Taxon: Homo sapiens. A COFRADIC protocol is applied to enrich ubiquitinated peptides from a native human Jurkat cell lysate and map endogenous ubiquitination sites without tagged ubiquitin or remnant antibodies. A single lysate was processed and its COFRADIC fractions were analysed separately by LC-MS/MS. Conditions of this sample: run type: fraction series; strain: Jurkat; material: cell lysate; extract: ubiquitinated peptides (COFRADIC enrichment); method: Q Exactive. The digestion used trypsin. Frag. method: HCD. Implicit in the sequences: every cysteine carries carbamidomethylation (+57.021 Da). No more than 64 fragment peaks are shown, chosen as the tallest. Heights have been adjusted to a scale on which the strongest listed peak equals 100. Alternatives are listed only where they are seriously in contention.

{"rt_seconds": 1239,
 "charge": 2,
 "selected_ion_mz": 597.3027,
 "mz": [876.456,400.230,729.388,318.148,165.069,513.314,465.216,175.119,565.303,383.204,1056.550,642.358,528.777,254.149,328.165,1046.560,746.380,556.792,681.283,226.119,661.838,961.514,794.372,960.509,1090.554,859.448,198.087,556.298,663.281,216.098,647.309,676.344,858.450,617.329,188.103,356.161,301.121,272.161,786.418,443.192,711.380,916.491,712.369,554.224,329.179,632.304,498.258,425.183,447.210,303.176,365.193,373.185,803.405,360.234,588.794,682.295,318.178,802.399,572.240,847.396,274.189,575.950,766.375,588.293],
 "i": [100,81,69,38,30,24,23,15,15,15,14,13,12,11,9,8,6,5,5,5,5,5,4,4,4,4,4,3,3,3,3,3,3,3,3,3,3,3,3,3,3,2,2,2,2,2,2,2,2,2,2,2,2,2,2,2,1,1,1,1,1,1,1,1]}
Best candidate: [Acetyl]-M[Oxidation]KFSEIPQR
How sure: medium, 80%
Other contenders: M[Oxidation]K[Acetyl]FSEIPQR (very low, 15%)
Protein: SWI/SNF-related matrix-associated actin-dependent regulator of chromatin subfamily D member 1 (SMARCD1, Q96GM5)
Labelled peaks (best match):
| m/z | ion |
|---|---|
| 175.119 | y1 |
| 303.176 | y2 |
| 400.230 | y3 |
| 513.314 | y4 |
| 642.358 | y5 |
| 729.388 | y6 |
| 876.456 | y7 |
| 318.148 | b2 |
| 465.216 | b3 |
| 794.372 | b6 |
| 383.204 | y3-17 |
| 711.380 | y6-18 |
| 712.369 | y6-17 |
| 858.450 | y7-18 |
| 254.149 | b2-64 |
| 301.121 | b2-17 |
| 447.210 | b3-18 |
| 663.281 | b5-18 |
| 766.375 | a6 |
| 565.303 | p-64^2+ |
| 588.293 | p-18^2+ |
| 588.794 | p-17^2+ |
| 226.119 | internal-PQ |